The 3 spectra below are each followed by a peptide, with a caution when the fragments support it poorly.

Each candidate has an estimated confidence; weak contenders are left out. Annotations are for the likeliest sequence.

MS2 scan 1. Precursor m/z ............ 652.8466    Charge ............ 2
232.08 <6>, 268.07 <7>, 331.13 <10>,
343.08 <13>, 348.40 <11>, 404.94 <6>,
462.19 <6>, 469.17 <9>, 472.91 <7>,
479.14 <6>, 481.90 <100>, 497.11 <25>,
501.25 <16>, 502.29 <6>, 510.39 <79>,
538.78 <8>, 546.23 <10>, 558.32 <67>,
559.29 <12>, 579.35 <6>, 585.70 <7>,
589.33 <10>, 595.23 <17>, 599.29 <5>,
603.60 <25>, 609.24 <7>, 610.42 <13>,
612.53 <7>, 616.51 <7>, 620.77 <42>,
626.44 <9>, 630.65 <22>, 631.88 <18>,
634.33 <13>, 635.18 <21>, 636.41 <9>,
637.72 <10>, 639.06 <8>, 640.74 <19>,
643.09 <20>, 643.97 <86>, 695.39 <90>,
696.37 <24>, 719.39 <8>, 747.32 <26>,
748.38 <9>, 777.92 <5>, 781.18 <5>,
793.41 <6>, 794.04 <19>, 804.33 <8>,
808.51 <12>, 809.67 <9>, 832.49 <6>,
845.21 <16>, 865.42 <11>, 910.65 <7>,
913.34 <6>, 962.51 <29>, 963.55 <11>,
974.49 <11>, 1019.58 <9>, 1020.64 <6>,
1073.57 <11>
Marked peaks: 232.08 (y2 +GR); 331.13 (y3 +V); 501.25 (y5 +GI); 558.32 (y6 +G); 695.39 (y7 +H); 348.40 (y7 2+); 808.51 (y8 +L); 404.94 (y8 2+); 865.42 (y9 +G); 962.51 (y10 +P); 481.90 (y10 2+); 1019.58 (y11 +G); 510.39 (y11 2+); 343.08 (b3 +(+27.99)-AWG); 497.11 (b5 +PG); 747.32 (b7 +LH); 804.33 (b8 +G); 974.49 (b10 +GI); 1073.57 (b11 +V); 268.07 (b2-H2O); 479.14 (b5-H2O); 469.17 (a5); 719.39 (a7); 643.97 (p-H2O 2+); 502.29 (y5 13C); 559.29 (y6 13C); 696.37 (y7 13C); 748.38 (b7 13C); 963.55 (y10 13C); 1020.64 (y11 13C)
What it could be:
#1 (+27.99)-AWGPGLHGGIVGR (prob. 90%)
Elemental formula: C59H89N19O15; Bonds covered: 9 of 12; Species: Homo sapiens; Measured neutral mass: 1303.679 Da

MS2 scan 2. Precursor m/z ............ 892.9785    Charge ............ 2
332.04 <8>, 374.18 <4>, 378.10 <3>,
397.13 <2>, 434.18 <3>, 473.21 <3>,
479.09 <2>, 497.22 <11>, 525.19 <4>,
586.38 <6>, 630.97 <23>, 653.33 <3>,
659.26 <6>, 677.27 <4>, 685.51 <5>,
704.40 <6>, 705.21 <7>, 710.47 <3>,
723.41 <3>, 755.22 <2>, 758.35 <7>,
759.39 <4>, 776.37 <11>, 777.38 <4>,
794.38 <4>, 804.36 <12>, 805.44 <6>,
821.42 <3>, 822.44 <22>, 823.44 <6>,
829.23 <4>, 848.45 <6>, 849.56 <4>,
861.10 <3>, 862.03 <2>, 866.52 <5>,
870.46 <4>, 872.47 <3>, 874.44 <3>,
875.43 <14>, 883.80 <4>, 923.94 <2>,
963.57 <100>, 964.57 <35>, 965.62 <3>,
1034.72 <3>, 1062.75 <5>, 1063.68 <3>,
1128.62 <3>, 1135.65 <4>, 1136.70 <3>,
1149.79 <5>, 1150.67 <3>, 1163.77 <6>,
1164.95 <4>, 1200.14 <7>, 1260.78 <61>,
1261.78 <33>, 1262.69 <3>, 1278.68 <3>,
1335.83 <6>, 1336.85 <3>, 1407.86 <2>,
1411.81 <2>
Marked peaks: 710.47 (y6); 866.52 (y8 +GV); 963.57 (y9 +P); 1062.75 (y10 +V); 1163.77 (y11 +T); 1260.78 (y12 +P); 630.97 (y12 2+); 1407.86 (y13 +F); 704.40 (y13 2+); 525.19 (b4); 723.41 (b6 +PT); 822.44 (b7 +V); 848.45 (y8-H2O); 804.36 (b7-H2O); 497.22 (a4); 794.38 (a7); 823.44 (b7 13C); 964.57 (y9 13C); 1063.68 (y10 13C); 1164.95 (y11 13C); 1261.78 (y12 13C)
What it could be:
#1 (+27.99)-VSYFPTVPGVYIVSTK (prob. 85%)
Elemental formula: C86H129N17O24; Bonds covered: 7 of 15; Species: Homo sapiens; Measured neutral mass: 1783.942 Da

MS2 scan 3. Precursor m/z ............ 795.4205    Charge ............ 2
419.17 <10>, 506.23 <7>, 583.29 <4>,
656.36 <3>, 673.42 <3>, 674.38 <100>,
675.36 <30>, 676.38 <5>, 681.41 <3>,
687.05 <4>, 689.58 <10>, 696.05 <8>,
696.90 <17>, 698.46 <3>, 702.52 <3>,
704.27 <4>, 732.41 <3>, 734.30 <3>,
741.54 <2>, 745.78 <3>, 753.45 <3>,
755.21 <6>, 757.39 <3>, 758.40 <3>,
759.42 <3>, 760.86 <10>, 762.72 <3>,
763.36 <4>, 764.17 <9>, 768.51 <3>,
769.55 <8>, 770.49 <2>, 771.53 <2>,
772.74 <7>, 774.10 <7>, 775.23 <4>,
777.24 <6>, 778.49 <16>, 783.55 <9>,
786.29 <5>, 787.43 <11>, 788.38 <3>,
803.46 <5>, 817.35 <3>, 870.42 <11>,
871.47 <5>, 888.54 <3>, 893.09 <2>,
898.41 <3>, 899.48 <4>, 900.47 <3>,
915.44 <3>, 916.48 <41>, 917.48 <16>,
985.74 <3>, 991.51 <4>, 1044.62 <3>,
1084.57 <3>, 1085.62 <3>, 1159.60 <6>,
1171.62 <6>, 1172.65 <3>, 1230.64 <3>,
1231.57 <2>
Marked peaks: 419.17 (y3 +PFR); 506.23 (y4 +S); 787.43 (y7 +IPA); 916.48 (y8 +E); 1044.62 (y9 +Q); 1159.60 (y10 +S(+27.99)); 1230.64 (y11 +A); 689.58 (y12 2+ +F); 803.46 (b7); 1084.57 (b10 +IPA); 1171.62 (b11 +S); 674.38 (y6 or b6); 788.38 (y7 13C); 917.48 (y8 13C); 1085.62 (b10 13C); 1172.65 (b11 13C); 1231.57 (y11 13C)
What it could be:
#1 VLFAS(+27.99)QEIPASPFR (prob. 65%)
#2 (+27.99)-VLFASQEIPASPFR (prob. 20%)
Same sequence; the site is what is uncertain.
Species: Homo sapiens; Measured neutral mass: 1588.826 Da

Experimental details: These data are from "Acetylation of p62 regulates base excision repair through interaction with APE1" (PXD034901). Sampled organism(s): Homo sapiens. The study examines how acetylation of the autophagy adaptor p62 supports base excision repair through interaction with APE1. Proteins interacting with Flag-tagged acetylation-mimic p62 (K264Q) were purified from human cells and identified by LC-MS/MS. Conditions of this sample: material: cells; genotype: Flag-p62 K264Q (acetylation-mimic) expression; treatment: pull-down bait Flag-p62-K264Q; extract: Flag-M2 affinity purification. The digest was prepared with trypsin. How were the spectra acquired? On LTQ Orbitrap Elite, using CID. Low-resolution MS/MS; allow 0.5 m/z on fragment masses.